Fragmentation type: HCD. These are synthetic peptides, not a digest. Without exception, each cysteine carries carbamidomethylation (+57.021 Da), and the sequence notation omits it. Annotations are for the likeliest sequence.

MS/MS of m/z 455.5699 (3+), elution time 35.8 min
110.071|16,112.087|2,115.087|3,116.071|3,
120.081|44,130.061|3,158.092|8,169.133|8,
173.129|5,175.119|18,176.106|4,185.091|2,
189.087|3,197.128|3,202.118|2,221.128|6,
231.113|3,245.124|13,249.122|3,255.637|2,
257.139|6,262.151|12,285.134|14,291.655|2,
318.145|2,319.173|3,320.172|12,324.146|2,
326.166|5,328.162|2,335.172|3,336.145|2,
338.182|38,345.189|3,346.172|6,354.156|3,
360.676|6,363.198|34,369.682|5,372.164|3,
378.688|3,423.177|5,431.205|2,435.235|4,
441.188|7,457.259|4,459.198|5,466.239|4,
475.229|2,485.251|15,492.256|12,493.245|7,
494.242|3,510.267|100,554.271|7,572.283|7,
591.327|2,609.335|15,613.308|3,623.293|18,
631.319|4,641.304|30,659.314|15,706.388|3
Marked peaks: 175.119 y1 +R; 262.151 y2 +S; 363.198 y3 +T; 510.267 y4 +F; 255.637 y4(2+); 609.335 y5 +V; 706.388 y6 +P; 338.182 b3 +SIH; 485.251 b4 +F; 572.283 b5 +S; 659.314 b6 +S; 378.688 b7(2+) +P; 158.092 y1-NH3; 245.124 y2-NH3; 345.189 y3-H2O; 346.172 y3-NH3; 492.256 y4-H2O; 493.245 y4-NH3; 591.327 y5-H2O; 320.172 b3-H2O; 554.271 b5-H2O; 641.304 b6-H2O; 369.682 b7-H2O(2+); 173.129 a2; 457.259 a4; 631.319 a6; 169.133 PV-CO internal; 185.091 SP internal; 189.087 TS internal; 197.128 PV internal; 221.128 FT-CO internal; 231.113 FT-H2O internal; 249.122 FT internal; 257.139 HF-CO internal; 285.134 HF internal; 354.156 HFS-H2O internal; 372.164 HFS internal; 459.198 HFSS internal; 110.071 immonium H; 112.087 immonium R-NH3; 120.081 immonium F
Proposed sequence: SIHFSSPVFTSR, probability 99%
PTMs: none | Chemical formula: C62H93N17O18 | Matched intensity: 85% | Backbone bonds with an ion: 9 of 11 | Measured neutral mass: 1363.688 Da